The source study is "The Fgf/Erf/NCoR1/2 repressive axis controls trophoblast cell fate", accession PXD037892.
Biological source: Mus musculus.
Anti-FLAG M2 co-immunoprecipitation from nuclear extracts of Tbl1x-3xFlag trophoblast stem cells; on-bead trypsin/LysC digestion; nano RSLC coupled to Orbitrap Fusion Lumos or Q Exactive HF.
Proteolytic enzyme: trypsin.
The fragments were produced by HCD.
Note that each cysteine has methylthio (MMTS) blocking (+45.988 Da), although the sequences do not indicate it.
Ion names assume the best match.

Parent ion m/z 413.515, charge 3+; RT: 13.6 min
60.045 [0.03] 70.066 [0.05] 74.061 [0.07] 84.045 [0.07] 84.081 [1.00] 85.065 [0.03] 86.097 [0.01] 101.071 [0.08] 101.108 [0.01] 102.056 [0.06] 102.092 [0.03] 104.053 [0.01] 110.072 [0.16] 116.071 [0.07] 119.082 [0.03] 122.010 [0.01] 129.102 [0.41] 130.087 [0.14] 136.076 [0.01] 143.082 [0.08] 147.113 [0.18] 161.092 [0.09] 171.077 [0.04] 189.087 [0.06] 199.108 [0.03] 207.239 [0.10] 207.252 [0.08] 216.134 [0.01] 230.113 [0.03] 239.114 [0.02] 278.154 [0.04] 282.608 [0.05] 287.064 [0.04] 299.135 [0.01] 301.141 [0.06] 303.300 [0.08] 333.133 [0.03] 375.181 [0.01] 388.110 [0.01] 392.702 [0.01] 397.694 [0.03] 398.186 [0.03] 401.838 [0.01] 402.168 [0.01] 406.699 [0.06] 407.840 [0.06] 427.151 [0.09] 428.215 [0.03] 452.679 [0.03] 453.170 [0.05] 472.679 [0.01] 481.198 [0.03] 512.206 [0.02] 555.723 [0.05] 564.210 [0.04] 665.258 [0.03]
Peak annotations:
  60.05 Imm-S
  74.06 y1++
  84.05 Imm-E-H2O
  84.08 Imm-K-NH3
  101.07 Imm-Q
  101.11 a1
  102.06 Imm-E
  104.05 Imm-M
  110.07 Imm-H
  129.10 y1-H2O
  130.09 y1-NH3
  147.11 y1
  199.11 b2-NH3
  216.13 b2
  278.15 y2
  282.61 y4++
  333.13 y5++
  388.11 internal-THC
  397.69 b7-H2O++
  398.19 b7-NH3++
  406.70 b7++
  407.84 p-NH3+++
  427.15 y3
  428.22 b4-NH3
  452.68 y7-H2O++
  453.17 y7-NH3++
  481.20 b8++
  512.21 y8++
  555.72 y9++
  564.21 y4
  665.26 y5
Call: KSTQETHCMK
How sure: firm, 99%
Runners-up: none found
Elemental formula: C48H83N15O17S3 | Matched intensity: 74% | Backbone bonds with an ion: 7 of 9 | Order taken from the database: T3-E5